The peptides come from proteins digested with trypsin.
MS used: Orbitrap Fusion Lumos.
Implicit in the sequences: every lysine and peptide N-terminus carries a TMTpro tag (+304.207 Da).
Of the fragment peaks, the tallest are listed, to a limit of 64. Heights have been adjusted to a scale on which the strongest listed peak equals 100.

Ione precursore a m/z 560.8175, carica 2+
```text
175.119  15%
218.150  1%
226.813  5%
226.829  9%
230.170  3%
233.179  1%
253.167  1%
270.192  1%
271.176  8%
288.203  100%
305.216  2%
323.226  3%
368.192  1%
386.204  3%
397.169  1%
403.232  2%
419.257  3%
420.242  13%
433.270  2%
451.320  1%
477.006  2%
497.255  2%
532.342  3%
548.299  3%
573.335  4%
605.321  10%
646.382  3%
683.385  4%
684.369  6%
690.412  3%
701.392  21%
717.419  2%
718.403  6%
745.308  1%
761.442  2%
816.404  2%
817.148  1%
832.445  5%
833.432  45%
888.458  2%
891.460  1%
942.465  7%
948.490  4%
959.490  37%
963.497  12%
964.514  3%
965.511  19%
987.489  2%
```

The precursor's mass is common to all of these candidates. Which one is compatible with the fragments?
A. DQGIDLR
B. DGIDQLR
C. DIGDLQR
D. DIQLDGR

Best fit: A

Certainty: 99%
What each peak is: 288.203: y(2), 833.432: b(5), 701.392: y(6), 175.119: y(1), 420.242: b(1), 605.321: b(3), 271.176: y(2)-NH3, 718.403: b(4), 684.369: y(6)-NH3, 573.335: y(5), 683.385: y(6)-H2O, 690.412: a(4), 548.299: b(2), 386.204: y(3)-NH3, 305.216: cleaved tag, 403.232: y(3), 816.404: b(5)-NH3, 270.192: y(2)-H2O